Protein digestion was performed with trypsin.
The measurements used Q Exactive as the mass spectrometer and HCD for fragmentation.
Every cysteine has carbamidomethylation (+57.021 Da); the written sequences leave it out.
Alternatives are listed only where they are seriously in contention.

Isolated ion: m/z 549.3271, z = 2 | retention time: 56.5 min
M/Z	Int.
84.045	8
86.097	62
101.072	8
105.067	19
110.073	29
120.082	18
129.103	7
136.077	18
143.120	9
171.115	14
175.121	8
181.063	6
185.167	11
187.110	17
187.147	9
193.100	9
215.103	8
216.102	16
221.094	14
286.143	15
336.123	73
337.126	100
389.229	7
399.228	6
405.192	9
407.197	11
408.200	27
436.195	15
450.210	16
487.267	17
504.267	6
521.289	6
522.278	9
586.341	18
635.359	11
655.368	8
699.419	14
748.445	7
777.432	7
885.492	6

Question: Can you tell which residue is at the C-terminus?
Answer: Arginine, written R.

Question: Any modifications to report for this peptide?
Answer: Negative.

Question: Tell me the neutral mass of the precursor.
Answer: 1096.640 Da, from (m/z − 1.00728) × 2.

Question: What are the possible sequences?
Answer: GIDILVGTPGR
Conf.: 99%

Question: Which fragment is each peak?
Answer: y1 (175.121), y5 (487.267), y6 (586.341), y7 (699.419), b2 (171.115), b3 (286.143), b4 (399.228), a2 (143.120), Imm-L/I (86.097)

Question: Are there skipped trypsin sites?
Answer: None were missed.

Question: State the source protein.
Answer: ATP-dependent RNA helicase DDX50 (DDX50, Q9BQ39), residues 259 to 269 (other genes whose proteins hold it: 1).

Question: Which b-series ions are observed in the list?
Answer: b2, b3 and b4.